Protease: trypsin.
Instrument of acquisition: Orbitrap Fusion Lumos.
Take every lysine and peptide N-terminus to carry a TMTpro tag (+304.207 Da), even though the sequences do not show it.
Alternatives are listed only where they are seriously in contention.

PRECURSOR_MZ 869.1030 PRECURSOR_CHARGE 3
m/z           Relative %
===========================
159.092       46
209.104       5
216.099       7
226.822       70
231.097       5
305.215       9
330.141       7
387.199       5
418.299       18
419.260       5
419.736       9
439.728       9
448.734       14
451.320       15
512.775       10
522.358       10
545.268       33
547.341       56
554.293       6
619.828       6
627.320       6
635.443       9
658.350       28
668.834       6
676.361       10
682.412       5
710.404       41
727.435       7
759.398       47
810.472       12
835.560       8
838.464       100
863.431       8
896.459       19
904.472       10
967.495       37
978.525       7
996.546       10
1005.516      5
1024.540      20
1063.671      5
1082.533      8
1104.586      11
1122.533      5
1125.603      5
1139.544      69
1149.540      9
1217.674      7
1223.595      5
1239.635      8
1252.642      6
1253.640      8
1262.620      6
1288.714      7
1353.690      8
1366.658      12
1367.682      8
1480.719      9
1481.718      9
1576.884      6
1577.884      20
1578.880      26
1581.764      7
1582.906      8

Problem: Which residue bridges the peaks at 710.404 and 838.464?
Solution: Between the peaks lies a gap of 128.060, matching glutamine (Q), for which the residue mass is 128.059.

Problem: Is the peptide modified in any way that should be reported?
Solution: Negative.

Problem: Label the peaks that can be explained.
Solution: 231.097 y2 +PD; 387.199 y3 +R; 545.268 y5 +GT; 658.350 y6 +I; 759.398 y7 +T; 896.459 y8 +H; 448.734 y8(2+); 967.495 y9 +A; 1082.533 y10 +D; 1139.544 y11 +G; 1480.719 y14 +NNI; 1581.764 y15 +T; 418.299 b1 +L; 547.341 b2 +E; 710.404 b3 +Y; 838.464 b4 +Q; 1024.540 b5 +W; 1239.635 b7 +TN; 439.728 y8-18(2+); 682.412 a3; 810.472 a4; 996.546 a5; 863.431 p-17(3+); 209.104 internal AH; 216.099 internal TN; 330.141 internal TNN; 159.092 imm(W); 305.215 cleaved tag; 1481.718 y14+i

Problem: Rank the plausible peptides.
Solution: LEYQWTNNIGDAHTIGTRPD
Conf.: very strong, 99%

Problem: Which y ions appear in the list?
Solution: y2, y3, y5, y6, y7, y8, y9, y10, y11, y14 and y15.

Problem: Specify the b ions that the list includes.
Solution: b1, b2, b3, b4, b5 and b7.

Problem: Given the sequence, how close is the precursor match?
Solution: Error in ppm: -0.8 (calculated m/z 869.1037).